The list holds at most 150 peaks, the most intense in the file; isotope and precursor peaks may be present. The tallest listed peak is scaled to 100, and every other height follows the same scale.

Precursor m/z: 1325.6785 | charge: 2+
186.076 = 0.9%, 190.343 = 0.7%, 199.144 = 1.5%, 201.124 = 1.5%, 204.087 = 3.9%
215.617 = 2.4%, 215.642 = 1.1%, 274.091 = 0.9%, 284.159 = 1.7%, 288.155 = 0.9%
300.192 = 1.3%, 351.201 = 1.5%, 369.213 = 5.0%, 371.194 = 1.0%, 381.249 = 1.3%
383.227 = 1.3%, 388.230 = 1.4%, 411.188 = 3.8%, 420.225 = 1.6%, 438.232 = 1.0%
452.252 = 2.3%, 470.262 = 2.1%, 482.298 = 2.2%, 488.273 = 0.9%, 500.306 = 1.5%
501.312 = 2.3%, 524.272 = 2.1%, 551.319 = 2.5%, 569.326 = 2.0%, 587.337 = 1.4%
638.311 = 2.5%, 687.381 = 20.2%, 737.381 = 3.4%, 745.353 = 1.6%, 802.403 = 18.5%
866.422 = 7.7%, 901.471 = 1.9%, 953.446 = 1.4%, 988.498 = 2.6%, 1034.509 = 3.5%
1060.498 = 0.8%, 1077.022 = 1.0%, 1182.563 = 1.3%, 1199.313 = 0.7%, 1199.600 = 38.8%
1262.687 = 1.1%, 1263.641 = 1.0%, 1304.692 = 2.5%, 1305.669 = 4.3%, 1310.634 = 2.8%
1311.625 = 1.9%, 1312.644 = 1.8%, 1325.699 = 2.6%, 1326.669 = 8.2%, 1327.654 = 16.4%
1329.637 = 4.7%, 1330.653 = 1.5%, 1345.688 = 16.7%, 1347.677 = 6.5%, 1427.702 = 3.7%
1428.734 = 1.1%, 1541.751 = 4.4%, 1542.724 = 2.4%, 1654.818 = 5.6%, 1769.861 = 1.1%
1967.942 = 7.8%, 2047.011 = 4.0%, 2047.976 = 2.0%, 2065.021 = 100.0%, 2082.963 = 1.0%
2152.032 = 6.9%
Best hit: VVTSLSPPTDLNVEPNSVNGELNVR
Estimated confidence: probable, 90%
Calculated monoisotopic mass: 2649.3610 Da | Backbone bonds with an ion: 8 of 24 | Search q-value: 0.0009 | From protein: Fibronectin (fn1b, A2CEW3) | Residues: 1171-1195 | Organism: Danio rerio | Order not shown by the fragments: S4-L5, P7-V13, E14-N19, G20-E21, N23-R25
Matched peaks: {"687.381": "y6", "1327.654": "y12", "369.213": "b4-H2O", "2047.011": "y19-NH3", "1310.634": "y12-NH3", "501.312": "y4", "482.298": "b5-H2O", "569.326": "b6-H2O", "500.306": "b5", "199.144": "b2", "388.230": "y3", "587.337": "b6", "300.192": "b3"}

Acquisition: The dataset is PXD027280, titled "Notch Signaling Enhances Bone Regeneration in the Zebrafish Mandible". Organism: Danio rerio. Sample details: material: regenerating mandible tissue. Digestion of the proteins employed trypsin. Spectra were acquired on Q Exactive HF. Charge deconvolution was applied to those fragments whose charge was readable.